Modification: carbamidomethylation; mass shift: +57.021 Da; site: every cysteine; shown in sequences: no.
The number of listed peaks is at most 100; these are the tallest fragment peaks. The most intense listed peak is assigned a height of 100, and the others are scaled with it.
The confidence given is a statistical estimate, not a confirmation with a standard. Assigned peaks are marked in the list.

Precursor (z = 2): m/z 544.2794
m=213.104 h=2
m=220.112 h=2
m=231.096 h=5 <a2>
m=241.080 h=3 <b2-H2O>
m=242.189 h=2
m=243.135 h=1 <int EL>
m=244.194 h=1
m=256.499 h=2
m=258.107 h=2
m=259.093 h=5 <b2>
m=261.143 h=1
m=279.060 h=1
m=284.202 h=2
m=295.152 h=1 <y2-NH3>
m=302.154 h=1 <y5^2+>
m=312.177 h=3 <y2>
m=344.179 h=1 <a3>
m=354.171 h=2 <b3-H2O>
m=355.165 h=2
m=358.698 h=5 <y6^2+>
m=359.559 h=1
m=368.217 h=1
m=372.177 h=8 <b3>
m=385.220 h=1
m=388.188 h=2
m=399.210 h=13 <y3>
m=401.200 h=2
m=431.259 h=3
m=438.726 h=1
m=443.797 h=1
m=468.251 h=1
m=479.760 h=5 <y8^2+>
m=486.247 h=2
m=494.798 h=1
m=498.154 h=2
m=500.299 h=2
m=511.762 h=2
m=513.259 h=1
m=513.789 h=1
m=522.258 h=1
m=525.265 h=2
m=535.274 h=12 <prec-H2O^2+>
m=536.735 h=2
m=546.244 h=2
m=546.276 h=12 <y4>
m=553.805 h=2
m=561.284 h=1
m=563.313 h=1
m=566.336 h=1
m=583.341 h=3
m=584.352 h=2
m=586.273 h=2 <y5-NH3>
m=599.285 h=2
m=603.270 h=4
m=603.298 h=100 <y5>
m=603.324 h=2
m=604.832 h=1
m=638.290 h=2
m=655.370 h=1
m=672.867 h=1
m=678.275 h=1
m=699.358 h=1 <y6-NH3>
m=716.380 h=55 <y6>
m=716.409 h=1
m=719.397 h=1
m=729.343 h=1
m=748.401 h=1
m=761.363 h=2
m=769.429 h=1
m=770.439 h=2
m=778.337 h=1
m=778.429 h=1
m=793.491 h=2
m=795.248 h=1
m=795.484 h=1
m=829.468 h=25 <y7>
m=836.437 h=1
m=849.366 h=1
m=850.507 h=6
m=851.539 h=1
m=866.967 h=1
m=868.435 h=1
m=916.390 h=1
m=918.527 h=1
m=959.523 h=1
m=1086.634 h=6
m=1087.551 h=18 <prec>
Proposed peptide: EELLGFSHR
ID confidence: 0.99
Other candidates: nothing close
Modified residues: none | Theoretical neutral mass: 1086.5458 Da | Mass error: -1.4 ppm | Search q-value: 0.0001 | Source protein: YD repeat protein (Amuc_0983, B2UQS7) | Organism: Akkermansia muciniphila | Measured neutral mass: 1086.544 Da

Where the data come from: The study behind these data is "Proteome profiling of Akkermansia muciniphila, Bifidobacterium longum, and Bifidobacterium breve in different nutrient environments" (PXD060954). The material is from Akkermansia muciniphila ATCC BAA-835. Conditions of this sample: strain: ATCC BAA-835; treatment: monoculture; medium: BHI base medium; material: cell pellet; time: 24 h. Proteins were proteolysed with trypsin. Spectra from timsTOF Pro.